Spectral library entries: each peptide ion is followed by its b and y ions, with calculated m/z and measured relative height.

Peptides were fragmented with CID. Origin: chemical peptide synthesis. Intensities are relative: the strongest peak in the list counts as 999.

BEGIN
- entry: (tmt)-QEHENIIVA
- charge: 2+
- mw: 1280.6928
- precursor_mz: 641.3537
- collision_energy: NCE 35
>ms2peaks
(434.212; 100)[b5^2] (490.754; 669)[b6^2]
(547.296; 999)[b7^2] (596.830; 829)[b8^2]
(624.330; 10)[b3] (753.373; 10)[b4]
(980.500; 30)[b6] (1093.584; 10)[b7]
END

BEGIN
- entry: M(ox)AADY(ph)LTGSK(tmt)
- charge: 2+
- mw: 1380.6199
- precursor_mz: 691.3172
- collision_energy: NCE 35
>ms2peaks
(219.080; 90)[b2] (290.117; 50)[b3]
(376.276; 490)[y1] (405.144; 90)[b4]
(463.308; 380)[y2] (489.249; 60)[y6^2]
(520.329; 989)[y3] (546.762; 160)[y7^2]
(582.281; 180)[y8^2] (617.800; 40)[y9^2]
(621.377; 999)[y4] (648.174; 400)[b5]
(734.461; 450)[y5] (761.258; 370)[b6]
(862.305; 360)[b7] (919.327; 200)[b8]
(977.491; 210)[y6] (1006.359; 130)[b9]
(1092.518; 460)[y7] (1163.555; 240)[y8]
(1234.592; 40)[y9]
END

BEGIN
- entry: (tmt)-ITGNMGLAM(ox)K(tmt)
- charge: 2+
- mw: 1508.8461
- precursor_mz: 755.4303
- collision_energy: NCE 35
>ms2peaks
(343.254; 526)[b1] (376.276; 651)[y1]
(444.302; 237)[b2] (448.251; 92)[y6^2]
(501.323; 105)[b3] (505.272; 59)[y7^2]
(523.311; 191)[y2] (584.307; 33)[y9^2]
(594.348; 335)[y3] (615.366; 315)[b4]
(707.432; 92)[y4] (746.407; 999)[b5]
(764.454; 217)[y5] (803.428; 177)[b6]
(895.494; 131)[y6] (916.512; 408)[b7]
(987.549; 283)[b8] (1009.537; 92)[y7]
(1066.559; 263)[y8] (1134.585; 256)[b9]
(1167.606; 657)[y9]
END